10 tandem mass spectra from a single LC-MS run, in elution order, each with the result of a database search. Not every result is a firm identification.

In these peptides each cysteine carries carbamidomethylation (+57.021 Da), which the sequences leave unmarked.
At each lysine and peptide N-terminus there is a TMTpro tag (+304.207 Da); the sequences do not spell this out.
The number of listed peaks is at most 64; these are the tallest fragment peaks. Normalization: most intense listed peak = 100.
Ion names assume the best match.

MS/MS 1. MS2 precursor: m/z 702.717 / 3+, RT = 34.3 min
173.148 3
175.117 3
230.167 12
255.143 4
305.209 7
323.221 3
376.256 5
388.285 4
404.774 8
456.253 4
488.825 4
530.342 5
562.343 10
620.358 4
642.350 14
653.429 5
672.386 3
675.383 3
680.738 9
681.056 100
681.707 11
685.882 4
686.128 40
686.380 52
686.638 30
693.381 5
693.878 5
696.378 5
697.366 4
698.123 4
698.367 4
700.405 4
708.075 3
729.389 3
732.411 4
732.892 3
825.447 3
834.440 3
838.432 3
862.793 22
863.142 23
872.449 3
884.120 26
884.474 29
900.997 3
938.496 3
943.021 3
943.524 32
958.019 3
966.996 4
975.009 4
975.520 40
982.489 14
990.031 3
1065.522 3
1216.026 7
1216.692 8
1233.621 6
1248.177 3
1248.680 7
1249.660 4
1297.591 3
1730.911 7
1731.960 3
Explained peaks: 175.12 -> y1; 456.25 -> y4; 642.35 -> y6; 982.49 -> y9; 1297.59 -> y12; 376.26 -> b1; 404.77 -> b2++; 488.83 -> b4++; 562.34 -> b5++; 732.41 -> b8++; 825.45 -> b10++; 255.14 -> y2-NH3; 1065.52 -> y10-CH4SO; 1233.62 -> y12-CH4SO; 681.06 -> precursor-CH4SO+++; 696.38 -> precursor-H2O+++
Sequence: AKPAM(+15.99)PQDSVPSPR via the M+1 peak, probability 0.55
Neutral mass: 2105.129 Da (M+1 peak)

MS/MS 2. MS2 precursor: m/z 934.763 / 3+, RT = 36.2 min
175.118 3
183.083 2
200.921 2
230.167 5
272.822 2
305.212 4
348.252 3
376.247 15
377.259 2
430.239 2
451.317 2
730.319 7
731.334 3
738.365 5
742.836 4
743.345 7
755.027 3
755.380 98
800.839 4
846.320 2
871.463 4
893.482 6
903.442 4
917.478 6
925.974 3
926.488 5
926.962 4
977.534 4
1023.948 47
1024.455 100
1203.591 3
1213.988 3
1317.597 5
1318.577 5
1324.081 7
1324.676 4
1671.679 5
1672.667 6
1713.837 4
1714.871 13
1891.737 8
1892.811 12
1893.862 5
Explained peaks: 175.12 -> y1; 430.24 -> y4; 755.38 -> y7; 742.84 -> y15++; 376.25 -> b1; 1317.60 -> b9; 1023.95 -> b17++; 348.25 -> a1; 305.21 -> whole tag; 1024.46 -> b17++ M+1
Sequence: APQEVEEDDGRSGAGEDPPMPASR via the M+1 peak, probability 0.60
Neutral mass: 2801.267 Da (M+1 peak)

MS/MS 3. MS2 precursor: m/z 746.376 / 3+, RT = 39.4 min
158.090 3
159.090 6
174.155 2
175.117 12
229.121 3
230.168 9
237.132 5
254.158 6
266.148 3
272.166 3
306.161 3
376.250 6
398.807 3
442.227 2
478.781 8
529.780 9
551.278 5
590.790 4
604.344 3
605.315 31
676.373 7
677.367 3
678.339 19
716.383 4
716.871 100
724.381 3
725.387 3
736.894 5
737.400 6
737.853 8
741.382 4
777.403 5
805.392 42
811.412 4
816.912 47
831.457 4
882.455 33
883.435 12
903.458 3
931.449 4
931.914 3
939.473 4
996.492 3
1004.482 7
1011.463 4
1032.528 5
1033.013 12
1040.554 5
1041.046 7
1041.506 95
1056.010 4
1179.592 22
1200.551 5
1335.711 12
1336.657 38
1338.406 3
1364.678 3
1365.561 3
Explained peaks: 175.12 -> y1; 882.46 -> y9; 1179.59 -> y12; 716.87 -> y14++; 816.91 -> y16++; 931.45 -> y19++; 376.25 -> b1; 605.32 -> b4; 805.39 -> b6; 529.78 -> b8++; 678.34 -> b11++; 939.47 -> b16++; 996.49 -> b18++; 158.09 -> y1-NH3; 1040.55 -> b8-H2O; 777.40 -> a6; 254.16 -> internal PR; 266.15 -> internal PPA; 159.09 -> immonium W
Sequence: AGGDAEPRPAEPPAWAGGAR, probability 0.90
Formula: C91[13C]7H150N28[15N]2O30; Matched intensity: 53%; Organism: Homo sapiens; Neutral mass: 2236.106 Da; Residues whose order the peaks leave open: G2-D4, A5-E6, P7-R8, P9-E11, P12-A16

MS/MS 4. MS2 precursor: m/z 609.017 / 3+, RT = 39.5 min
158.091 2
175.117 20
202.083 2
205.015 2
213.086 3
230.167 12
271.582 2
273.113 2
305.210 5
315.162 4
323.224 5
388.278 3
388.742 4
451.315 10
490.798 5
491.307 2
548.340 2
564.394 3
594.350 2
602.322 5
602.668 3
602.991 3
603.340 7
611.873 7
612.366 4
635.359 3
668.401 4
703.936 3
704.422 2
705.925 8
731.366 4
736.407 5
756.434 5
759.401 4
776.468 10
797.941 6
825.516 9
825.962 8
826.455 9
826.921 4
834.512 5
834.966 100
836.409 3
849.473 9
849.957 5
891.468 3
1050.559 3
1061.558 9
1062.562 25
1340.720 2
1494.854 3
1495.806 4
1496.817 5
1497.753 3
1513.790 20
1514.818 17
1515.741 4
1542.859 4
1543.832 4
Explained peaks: 175.12 -> y1; 602.32 -> y5; 731.37 -> y6; 490.80 -> b3++; 611.87 -> b5++; 668.40 -> b6++; 703.94 -> b7++; 158.09 -> y1-NH3; 273.11 -> y2-NH3; 826.46 -> y7-H2O; 834.51 -> b2-NH3; 603.34 -> b5-NH3++; 602.67 -> precursor-H2O+++; 305.21 -> whole tag
Sequence: NKELEIAQDR via the M+1 peak, probability 0.85
Formula: C66[13C]14H136N18[15N]4O25; Matched intensity: 19%; Organism: Homo sapiens; Neutral mass: 1824.029 Da (M+1 peak); Residues whose order the peaks leave open: N1-E3, Q8-D9

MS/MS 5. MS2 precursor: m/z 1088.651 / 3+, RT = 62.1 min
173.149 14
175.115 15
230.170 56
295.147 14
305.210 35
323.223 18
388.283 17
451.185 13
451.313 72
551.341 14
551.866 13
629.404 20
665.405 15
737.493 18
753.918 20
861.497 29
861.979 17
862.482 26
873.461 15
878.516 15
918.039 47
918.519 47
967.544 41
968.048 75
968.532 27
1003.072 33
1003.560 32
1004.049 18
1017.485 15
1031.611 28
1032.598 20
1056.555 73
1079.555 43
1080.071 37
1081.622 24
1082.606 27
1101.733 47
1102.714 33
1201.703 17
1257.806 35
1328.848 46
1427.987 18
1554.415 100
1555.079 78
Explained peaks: 451.31 -> y1; 1101.73 -> y4; 1257.81 -> y6; 629.40 -> y6++; 1328.85 -> y7; 861.98 -> b11++; 918.52 -> b12++; 968.05 -> b13++; 1003.56 -> b14++; 1081.62 -> b16++; 305.21 -> whole tag; 862.48 -> b11++ M+1
Sequence: KVQ(+0.98)GGALEDSQLVAGVAFKK via the M+1 peak, probability 0.35; or KVQGGALEDSQ(+0.98)LVAGVAFKK via the M+1 peak, probability 0.25; or KVQGGALEDSQLVAGVAFKK via the M+2 peak, probability 0.20
The 1 Da shift has two readings: isotope or deamidation.
Neutral mass: 3262.931 Da (M+1 peak)

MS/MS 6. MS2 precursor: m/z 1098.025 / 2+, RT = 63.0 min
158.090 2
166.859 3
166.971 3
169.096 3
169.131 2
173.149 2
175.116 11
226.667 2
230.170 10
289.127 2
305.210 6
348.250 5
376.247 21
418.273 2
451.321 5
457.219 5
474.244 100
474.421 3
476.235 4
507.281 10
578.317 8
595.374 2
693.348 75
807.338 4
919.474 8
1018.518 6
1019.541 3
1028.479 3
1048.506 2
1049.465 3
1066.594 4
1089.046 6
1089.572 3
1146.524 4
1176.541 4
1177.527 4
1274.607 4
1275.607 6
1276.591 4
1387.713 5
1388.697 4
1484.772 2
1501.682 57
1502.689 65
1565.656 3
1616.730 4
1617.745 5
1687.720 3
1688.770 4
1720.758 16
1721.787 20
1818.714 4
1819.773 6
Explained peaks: 175.12 -> y1; 474.24 -> y4; 807.34 -> y7; 1049.47 -> y9; 1177.53 -> y10; 1276.59 -> y11; 1502.69 -> y13; 1617.75 -> y14; 1688.77 -> y15; 1819.77 -> y16; 376.25 -> b1; 507.28 -> b2; 578.32 -> b3; 693.35 -> b4; 1018.52 -> b7; 1275.61 -> b9; 1388.70 -> b10; 1721.79 -> b13; 158.09 -> y1-NH3; 289.13 -> y2-NH3; 457.22 -> y4-NH3; 348.25 -> a1; 169.10 -> internal PA; 305.21 -> whole tag
Sequence: AMADPEVQQ(+0.98)IMSDPAMR, probability 0.85
Formula: C85[13C]7H152N22[15N]2O31S3; Matched intensity: 68%; Neutral mass: 2194.035 Da; Residues whose order the peaks leave open: P5-E6, M11-D13, P14-M16

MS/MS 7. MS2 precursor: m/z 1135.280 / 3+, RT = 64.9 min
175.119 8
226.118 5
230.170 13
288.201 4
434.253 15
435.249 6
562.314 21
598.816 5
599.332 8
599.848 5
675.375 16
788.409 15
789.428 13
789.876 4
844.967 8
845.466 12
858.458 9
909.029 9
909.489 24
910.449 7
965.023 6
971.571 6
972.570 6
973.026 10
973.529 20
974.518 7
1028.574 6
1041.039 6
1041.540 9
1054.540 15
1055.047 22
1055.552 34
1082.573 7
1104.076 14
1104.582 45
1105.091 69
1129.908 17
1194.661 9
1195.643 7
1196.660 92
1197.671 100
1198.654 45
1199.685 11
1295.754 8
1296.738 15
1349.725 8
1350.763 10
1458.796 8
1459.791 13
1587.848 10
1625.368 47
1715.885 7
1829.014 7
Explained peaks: 175.12 -> y1; 288.20 -> y2; 971.57 -> y8; 1197.67 -> y10; 599.33 -> y10++; 1296.74 -> y11; 1459.79 -> y12; 1587.85 -> y13; 1715.89 -> y14; 858.46 -> y14++; 1829.01 -> y15; 434.25 -> b1; 562.31 -> b2; 788.41 -> b4; 675.38 -> b6++; 844.97 -> b9++; 973.03 -> b11++; 1104.08 -> b13++; 845.47 -> b9++ M+1; 972.57 -> y8 M+1; 973.53 -> b11++ M+1
Sequence: EQPEKEPELQQYVPQ(+0.98)LQNNTILR, probability 0.30; or EQPEKEPELQ(+0.98)QYVPQLQNNTILR, probability 0.20; or EQPEKEPELQQ(+0.98)YVPQLQNNTILR, probability 0.15; or EQPEKEPELQQYVPQLQNNTILR via the M+1 peak, probability 0.10
Neutral mass: 3402.818 Da

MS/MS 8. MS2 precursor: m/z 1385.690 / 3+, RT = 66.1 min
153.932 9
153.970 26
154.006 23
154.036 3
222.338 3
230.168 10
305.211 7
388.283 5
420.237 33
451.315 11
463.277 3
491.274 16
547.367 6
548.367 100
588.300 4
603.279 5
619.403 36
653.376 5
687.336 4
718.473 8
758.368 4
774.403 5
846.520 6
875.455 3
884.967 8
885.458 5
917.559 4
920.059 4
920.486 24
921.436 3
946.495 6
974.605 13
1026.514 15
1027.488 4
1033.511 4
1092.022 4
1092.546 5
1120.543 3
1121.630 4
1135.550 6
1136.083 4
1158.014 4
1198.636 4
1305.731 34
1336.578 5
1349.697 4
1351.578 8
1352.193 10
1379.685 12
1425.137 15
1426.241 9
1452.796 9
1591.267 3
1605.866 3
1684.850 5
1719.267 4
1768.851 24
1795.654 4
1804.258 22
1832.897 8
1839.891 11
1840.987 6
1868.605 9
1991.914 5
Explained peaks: 451.32 -> y1; 548.37 -> y2; 619.40 -> y3; 718.47 -> y4; 846.52 -> y5; 917.56 -> y6; 974.61 -> y7; 1121.63 -> y8; 1305.73 -> y10; 653.38 -> y10++; 1452.80 -> y11; 420.24 -> b1; 491.27 -> b2; 774.40 -> b4; 875.46 -> b5; 946.50 -> b6; 1033.51 -> b7; 1120.54 -> b8; 884.97 -> b11++; 920.49 -> b12++; 1026.51 -> b14++; 1092.02 -> b15++; 1135.55 -> b16++; 1425.14 -> b21++; 463.28 -> a2; 1092.55 -> a8; 1379.69 -> precursor-NH3+++; 305.21 -> whole tag
Sequence: DAPWTASSSEKAPDMSSSEEFPSFGAQVAPK via the M+1 peak, probability 0.99
Formula: C165[13C]21H284N38[15N]6O60S; Matched intensity: 60%; Neutral mass: 4154.048 Da (M+1 peak); Residues whose order the peaks leave open: P3-W4, S9-K11, P13-D14, S17-E20, P22-S23

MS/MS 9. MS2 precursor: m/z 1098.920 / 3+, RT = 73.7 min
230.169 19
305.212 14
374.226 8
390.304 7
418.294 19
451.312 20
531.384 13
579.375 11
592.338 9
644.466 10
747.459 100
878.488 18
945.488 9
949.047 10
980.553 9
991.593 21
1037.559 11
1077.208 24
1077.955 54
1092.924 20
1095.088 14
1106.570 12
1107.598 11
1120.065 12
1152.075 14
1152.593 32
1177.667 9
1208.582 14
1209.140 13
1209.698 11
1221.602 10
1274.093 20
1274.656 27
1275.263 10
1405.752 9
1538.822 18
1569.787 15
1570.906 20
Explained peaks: 451.31 -> y1; 579.38 -> y2; 747.46 -> y4; 991.59 -> y6; 1405.75 -> y10; 418.29 -> b1; 531.38 -> b2; 644.47 -> b3; 1177.67 -> b7; 945.49 -> b13++; 1037.56 -> b15++; 1095.09 -> b16++; 1152.59 -> b17++; 1209.14 -> b18++; 1274.66 -> b19++; 390.30 -> a1; 1092.92 -> precursor-H2O+++; 305.21 -> whole tag
Sequence: LLIEM(+15.99)EQRLEQGQ(+0.98)AIDDLMPAQK, probability 0.30; or LLIEM(+15.99)EQRLEQ(+0.98)GQAIDDLMPAQK, probability 0.30; or LLIEM(+15.99)EQ(+0.98)RLEQGQAIDDLMPAQK, probability 0.25
Localization is not certain.
Neutral mass: 3293.738 Da

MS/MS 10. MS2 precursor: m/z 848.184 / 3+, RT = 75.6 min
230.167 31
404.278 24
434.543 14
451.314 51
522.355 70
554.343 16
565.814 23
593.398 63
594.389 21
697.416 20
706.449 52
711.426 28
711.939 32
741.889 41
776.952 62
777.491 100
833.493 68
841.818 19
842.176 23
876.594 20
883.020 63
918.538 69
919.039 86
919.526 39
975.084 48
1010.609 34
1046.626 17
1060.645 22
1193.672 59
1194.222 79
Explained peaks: 451.31 -> y1; 522.36 -> y2; 593.40 -> y3; 876.59 -> y6; 404.28 -> b1; 554.34 -> b5++; 711.43 -> b8++; 776.95 -> b9++; 833.49 -> b10++; 883.02 -> b11++; 918.54 -> b12++; 975.08 -> b13++; 1010.61 -> b14++; 1060.65 -> y15-H2O++; 842.18 -> precursor-NH3+++; 919.04 -> b12++ M+1
Sequence: VVGKDTNVMLVALAAK via the M+1 peak, probability 0.99
Formula: C96[13C]21H204N22[15N]6O30S; Matched intensity: 58%; Neutral mass: 2541.530 Da (M+1 peak); Residues whose order the peaks leave open: V2-D5, T6-V8

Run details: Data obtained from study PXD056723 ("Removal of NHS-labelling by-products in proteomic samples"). Species listed for the study: Homo sapiens and Bos taurus. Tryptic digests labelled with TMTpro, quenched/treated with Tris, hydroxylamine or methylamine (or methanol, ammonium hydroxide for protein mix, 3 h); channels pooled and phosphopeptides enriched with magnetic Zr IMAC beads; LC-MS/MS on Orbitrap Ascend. Conditions of this sample: strain: Expi293; material: cell line tryptic peptides; treatment: Tris quench. Proteins were subjected to digestion with trypsin. Peptides were fragmented with HCD and the spectra were recorded on Orbitrap Ascend.